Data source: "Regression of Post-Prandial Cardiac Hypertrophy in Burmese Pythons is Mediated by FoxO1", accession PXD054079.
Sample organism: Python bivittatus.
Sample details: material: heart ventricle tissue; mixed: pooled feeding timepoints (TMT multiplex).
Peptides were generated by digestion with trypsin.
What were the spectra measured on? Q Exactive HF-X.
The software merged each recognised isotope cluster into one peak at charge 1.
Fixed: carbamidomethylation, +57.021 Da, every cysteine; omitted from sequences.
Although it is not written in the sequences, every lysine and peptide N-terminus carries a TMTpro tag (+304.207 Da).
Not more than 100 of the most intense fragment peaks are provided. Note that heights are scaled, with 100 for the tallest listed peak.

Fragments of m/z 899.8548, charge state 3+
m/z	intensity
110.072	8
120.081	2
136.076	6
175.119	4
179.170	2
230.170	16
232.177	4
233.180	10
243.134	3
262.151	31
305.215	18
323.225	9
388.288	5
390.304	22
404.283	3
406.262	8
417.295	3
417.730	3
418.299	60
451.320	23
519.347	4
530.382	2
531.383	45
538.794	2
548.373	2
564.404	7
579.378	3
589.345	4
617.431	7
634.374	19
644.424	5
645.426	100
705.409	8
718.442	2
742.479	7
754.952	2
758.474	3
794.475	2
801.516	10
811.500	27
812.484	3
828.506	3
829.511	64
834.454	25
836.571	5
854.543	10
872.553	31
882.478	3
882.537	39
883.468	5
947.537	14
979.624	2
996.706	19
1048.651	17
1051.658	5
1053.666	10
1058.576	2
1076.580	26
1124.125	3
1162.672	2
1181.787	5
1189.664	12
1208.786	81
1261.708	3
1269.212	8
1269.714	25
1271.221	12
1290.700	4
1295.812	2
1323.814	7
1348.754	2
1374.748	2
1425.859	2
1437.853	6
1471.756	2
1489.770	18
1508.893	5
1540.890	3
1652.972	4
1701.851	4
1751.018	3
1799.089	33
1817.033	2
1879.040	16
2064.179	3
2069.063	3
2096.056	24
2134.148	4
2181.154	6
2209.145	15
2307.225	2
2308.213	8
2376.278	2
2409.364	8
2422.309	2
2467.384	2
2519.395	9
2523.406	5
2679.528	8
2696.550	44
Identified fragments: 1208.786 = y5; 811.500 = y9^2; 1076.580 = b7; 834.454 = b5; 451.320 = y1; 996.706 = y3; 634.374 = b3; 305.215 = whole tag; 1489.770 = b11; 947.537 = b6; 1189.664 = b8; 406.262 = b1; 705.409 = b4; 1323.814 = y6; 564.404 = y2; 1437.853 = y7; 1508.893 = y8; 2134.148 = b14; 519.347 = b2; 1701.851 = b13; 1751.018 = y10; 2064.179 = y13; 758.474 = PDKI internal; 1124.125 = b15^2; 754.952 = y8^2; 1471.756 = b11-H2O; 1374.748 = b10; 1058.576 = b7-H2O
Likeliest peptide: TLDAELEIANDPDKIK
Est. probability: 0.99
PTMs: only the fixed ones
Elemental formula: C101[13C]21H204N22[15N]6O38
Matched intensity: 30%
From protein: Dystonin (DST, A0A9F5N2J8)
Location: 4820-4835
Protein's organism: Python bivittatus
Measured neutral mass: 2696.543 Da